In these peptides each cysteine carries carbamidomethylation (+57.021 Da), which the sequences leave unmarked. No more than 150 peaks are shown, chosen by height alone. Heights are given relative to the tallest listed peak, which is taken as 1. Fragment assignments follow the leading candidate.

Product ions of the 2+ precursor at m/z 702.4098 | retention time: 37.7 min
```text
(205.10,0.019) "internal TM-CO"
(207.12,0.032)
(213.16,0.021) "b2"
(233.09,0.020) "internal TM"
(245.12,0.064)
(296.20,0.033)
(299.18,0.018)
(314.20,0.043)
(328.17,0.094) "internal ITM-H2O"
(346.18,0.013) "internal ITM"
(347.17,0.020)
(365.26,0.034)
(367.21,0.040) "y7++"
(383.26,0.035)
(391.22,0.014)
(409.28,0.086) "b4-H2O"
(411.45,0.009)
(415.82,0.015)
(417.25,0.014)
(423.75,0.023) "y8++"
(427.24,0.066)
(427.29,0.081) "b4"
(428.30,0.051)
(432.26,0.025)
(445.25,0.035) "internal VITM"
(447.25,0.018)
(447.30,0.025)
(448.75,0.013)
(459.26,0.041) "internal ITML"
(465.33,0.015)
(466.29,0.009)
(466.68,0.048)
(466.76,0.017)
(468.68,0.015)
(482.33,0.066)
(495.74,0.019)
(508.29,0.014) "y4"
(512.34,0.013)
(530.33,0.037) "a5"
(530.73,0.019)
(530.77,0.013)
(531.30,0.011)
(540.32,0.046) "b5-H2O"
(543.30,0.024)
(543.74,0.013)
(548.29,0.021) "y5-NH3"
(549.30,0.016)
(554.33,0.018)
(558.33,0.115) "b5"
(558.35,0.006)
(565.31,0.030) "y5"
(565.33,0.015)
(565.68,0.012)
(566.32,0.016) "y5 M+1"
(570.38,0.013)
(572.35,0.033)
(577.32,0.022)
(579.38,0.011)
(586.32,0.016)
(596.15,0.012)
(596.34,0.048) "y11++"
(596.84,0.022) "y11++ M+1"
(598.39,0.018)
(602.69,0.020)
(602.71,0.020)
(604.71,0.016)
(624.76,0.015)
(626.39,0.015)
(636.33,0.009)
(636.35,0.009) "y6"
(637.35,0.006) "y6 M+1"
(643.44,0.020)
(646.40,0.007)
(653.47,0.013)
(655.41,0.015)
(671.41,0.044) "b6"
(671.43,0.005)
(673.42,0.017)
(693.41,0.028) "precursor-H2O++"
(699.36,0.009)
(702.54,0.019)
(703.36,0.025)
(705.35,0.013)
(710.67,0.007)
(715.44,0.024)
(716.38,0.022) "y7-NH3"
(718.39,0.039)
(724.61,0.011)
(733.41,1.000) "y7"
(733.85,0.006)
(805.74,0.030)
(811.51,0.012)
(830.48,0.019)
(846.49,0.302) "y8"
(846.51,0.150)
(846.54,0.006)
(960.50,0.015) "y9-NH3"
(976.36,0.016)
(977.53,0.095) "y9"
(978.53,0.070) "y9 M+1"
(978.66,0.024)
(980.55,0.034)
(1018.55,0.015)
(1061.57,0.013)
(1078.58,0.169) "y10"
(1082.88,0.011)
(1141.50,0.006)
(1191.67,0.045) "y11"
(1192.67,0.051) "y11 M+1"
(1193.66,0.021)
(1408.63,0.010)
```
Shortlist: {"IVITMLPAGPHVR": "99%"}
Elemental formula: C64H110N18O15S; Error: -4.9 ppm; Matched intensity: 61%; Protein match: 3-hydroxyisobutyrate dehydrogenase (CCNA_01416, A0A0H3C9B4); Location: 60-72; Species: Caulobacter vibrioides; Cleavage: one end was not made by the enzyme; Residues the ladder does not order: I1-V2, P10-R13

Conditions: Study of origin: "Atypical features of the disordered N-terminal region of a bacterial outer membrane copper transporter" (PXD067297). The specimen is from Caulobacter vibrioides NA1000. Conditions of this sample: strain: NA1000; medium: PYE. Digested with trypsin. Instrument: timsTOF Pro.